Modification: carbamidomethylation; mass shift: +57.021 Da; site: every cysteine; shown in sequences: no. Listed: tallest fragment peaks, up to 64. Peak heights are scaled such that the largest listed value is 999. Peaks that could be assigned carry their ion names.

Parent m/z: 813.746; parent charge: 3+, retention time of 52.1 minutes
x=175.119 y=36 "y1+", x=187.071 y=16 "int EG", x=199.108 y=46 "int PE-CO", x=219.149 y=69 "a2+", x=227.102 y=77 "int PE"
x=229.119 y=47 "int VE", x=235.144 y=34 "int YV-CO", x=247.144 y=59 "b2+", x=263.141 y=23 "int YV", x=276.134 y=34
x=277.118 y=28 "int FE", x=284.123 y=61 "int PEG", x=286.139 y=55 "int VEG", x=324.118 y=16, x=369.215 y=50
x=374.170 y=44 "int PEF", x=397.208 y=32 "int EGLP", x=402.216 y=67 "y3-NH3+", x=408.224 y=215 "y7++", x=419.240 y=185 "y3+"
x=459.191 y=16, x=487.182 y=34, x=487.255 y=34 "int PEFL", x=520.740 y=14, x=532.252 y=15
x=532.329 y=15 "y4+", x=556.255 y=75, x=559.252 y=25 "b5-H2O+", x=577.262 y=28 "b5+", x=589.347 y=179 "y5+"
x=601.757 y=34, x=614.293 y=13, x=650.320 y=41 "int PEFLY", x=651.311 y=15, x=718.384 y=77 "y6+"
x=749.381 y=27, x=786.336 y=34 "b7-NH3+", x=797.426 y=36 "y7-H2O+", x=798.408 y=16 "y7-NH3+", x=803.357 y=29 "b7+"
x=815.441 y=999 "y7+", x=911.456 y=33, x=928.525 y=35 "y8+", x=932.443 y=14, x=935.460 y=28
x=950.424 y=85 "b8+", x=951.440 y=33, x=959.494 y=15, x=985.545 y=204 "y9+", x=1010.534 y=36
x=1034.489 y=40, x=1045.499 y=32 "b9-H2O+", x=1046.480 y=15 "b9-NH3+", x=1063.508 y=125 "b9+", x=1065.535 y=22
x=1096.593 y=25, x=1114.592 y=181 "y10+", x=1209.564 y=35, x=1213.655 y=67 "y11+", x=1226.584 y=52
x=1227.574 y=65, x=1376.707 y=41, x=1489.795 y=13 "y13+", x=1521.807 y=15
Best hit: VFESNPEFLYVEGLPEGIPFR (confident)
Modified residues: none | Chemical formula: C116H167N25O33 | Cleavages seen: 15 of 20 | From protein: General transcription factor II-I (GTF2I, P78347) | Location: 599-619 | Species: Homo sapiens | Observed mass: 2438.216 Da | Order taken from the database: V1-F2, E3-N5, P6-E7, P19-F20

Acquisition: organism=Homo sapiens. Conditions of this sample: run type: fraction series; strain: Hep3B; material: cells; health: hepatocellular carcinoma; method: Q Exactive, data-dependent LC-MS/MS; fraction: fraction 12. Peptides were fragmented with HCD.